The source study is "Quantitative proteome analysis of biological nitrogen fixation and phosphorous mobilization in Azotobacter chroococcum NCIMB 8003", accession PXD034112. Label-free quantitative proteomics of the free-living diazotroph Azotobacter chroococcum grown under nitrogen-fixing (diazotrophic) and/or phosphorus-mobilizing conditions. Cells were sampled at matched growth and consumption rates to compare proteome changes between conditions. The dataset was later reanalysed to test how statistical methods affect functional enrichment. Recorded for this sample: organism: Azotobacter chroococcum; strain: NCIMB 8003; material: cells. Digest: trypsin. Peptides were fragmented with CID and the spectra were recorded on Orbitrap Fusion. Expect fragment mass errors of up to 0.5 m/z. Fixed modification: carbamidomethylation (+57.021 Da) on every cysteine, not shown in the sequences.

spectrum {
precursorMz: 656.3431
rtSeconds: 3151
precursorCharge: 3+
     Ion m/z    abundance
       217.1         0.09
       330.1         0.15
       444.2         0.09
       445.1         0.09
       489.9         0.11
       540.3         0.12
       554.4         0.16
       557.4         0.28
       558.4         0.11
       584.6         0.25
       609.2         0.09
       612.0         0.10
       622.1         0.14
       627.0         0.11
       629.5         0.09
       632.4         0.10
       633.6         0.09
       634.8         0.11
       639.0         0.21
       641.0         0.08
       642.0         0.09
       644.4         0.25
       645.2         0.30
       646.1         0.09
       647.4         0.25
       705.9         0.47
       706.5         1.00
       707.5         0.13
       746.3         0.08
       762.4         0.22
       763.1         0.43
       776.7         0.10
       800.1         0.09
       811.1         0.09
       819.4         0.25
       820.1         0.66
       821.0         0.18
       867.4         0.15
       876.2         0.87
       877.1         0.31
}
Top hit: SELNLSTDEARVSYGIGR
Est. probability: 99%
Molecular formula: C82H135N25O31 | Monoisotopic mass: 1965.9756 Da | Precursor error: +16.2 ppm | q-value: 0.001
Matched peaks:
y(9)^2: 489.9
y(10)^2: 554.4
y(11)^2: 612.0
y(13)^2: 705.9
y(14)^2: 762.4
y(15)^2: 819.4
y(16)^2: 876.2
y(16)^3: 584.6
b(2): 217.1
b(3): 330.1
b(4): 444.2
b(5): 557.4
b(6): 644.4
b(11)^2: 609.2
b(5)-NH3: 540.3
b(5)+i: 558.4